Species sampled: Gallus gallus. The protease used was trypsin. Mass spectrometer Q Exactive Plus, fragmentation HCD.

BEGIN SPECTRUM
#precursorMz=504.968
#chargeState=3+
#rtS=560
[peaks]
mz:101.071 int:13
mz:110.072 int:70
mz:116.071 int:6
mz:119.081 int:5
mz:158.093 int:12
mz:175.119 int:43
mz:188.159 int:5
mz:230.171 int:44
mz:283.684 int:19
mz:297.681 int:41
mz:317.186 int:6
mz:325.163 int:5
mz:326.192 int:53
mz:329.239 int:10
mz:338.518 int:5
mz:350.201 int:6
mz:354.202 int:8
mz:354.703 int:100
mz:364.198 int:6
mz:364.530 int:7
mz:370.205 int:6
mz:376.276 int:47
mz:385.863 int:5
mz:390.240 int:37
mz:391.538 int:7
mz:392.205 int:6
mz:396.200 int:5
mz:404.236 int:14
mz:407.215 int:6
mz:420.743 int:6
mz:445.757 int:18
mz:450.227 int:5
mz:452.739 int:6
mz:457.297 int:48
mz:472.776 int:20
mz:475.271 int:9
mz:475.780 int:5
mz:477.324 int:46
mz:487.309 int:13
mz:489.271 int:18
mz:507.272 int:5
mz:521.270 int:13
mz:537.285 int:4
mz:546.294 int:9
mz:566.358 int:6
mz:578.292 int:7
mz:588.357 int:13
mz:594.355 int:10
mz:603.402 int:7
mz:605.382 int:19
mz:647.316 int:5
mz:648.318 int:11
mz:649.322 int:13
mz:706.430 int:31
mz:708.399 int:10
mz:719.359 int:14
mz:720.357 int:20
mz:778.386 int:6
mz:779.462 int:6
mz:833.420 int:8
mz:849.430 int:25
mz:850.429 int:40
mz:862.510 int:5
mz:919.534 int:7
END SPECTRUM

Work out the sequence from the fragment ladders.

The precursor ion at m/z 504.968 carries charge 3+, so its neutral mass is 1511.882 Da.

y ions read from the C-terminal end; the starting point is water plus a proton (19.018):
y1 376.276: +357.258 = K(+229.16)
y2 477.324: +101.048 = T
y3 605.382: +128.058 = Q
y4 706.430: +101.048 = T
y ion 919.534: +213.104 = possibly G + R, or N + V (order not shown)
From: last y ion; to: whole peptide (MH+); difference: 593.36 = an unassigned stretch

We read the b series from the N-terminus, starting from a proton (1.007):
b1 329.239: +328.232 = V with the terminal +229.16
b2 457.297: +128.058 = Q
b3 594.355: +137.058 = H
b ion 708.399: +114.044 = maybe N, or G + G

From b 708.399, y 706.430 and the neutral mass: 99.07 = V

These steps get as far as [+229.1629]-VQH[114.044]VTQTK[+229.1629], leaving the gaps open.

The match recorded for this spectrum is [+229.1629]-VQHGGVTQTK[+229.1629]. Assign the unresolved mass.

114.044 Da is GG, whose residues add up to 114.043.
Calculated mass 1511.883 Da; observed 1511.882 Da.

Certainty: 99%
Explained peaks:
mz,ion
101.07,immonium Q
110.07,immonium H
230.17,tag ion
297.68,b3++
317.19,b4-H2O++
326.19,b4++
329.24,b1+
354.70,b5++
376.28,y1+
404.24,b6++
445.76,b7-H2O++
457.30,b2+
477.32,y2+
566.36,a3+
588.36,y3-NH3+
594.36,b3+
605.38,y3+
706.43,y4+
708.40,b5+
919.53,y7+